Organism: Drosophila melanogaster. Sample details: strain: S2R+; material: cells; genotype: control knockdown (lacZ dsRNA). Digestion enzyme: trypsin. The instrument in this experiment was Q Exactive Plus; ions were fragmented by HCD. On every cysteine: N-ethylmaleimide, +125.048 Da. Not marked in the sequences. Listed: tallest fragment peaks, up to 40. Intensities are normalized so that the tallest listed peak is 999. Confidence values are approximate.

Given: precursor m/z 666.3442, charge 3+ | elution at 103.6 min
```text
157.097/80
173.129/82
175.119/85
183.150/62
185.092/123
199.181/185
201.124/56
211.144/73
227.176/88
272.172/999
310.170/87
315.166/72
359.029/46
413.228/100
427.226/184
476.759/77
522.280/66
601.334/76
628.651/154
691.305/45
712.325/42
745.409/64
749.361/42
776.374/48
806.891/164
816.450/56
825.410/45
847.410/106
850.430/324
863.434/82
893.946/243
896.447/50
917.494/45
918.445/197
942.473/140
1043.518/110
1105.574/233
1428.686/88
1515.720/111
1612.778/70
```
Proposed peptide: IPSPSRPSIQANSFQDPR - 90%
Precursor error: -0.9 ppm | Explained intensity: 51% | Neutral mass: 1996.011 Da | Stretches of unproven order: P4-N12, S13-D16
Labelled peaks: int PS-CO 157.097, int SI-CO 173.129, y1 175.119, a2 183.150, int PS 185.092, int SI 201.124, b2 211.144, y2 272.172, y17³⁺ 628.651, y6 749.361, y15²⁺ 850.430, b16²⁺ 863.434, y16²⁺ 893.946, y17²⁺ 942.473